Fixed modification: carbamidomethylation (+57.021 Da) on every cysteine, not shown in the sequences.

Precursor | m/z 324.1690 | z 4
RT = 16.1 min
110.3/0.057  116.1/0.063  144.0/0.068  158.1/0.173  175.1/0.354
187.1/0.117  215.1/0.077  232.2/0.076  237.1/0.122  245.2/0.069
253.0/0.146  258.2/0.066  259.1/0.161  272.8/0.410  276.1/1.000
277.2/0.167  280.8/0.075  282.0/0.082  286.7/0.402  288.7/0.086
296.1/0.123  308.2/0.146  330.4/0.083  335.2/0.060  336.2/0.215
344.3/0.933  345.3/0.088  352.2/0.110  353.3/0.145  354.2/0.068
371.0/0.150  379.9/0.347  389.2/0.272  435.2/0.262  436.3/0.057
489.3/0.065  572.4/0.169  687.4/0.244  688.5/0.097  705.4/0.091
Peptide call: ESHVHDVTITR
Estimated probability: 99%
Calculated mass: 1292.6473 Da
Explained intensity: 43%
Cleavages seen: 5 of 10
Protein match: Inosine-5'-monophosphate dehydrogenase (guaB, A0A1S1P243)
Precursor neutral mass: 1292.647 Da
Residues the ladder does not order: E1-H5, V7-T8
Fragment matches: 175.1: y1; 276.1: y2; 389.2: y3; 296.1: b5^2; 705.4: b6; 353.3: b6^2; 158.1: y1-17; 258.2: y2-18; 259.1: y2-17; 336.2: b3-18; 435.2: b4-18; 687.4: y6-17 or b6-18; 110.3: imm. H; 436.3: b4-18 13C

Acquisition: Taxonomy: Methylorubrum extorquens PA1. Recorded for this sample: strain: PA1; material: bacterial cells. The proteins were cleaved with trypsin. Instrument: Orbitrap Fusion, HCD. Expect fragment mass errors of up to 0.5 m/z.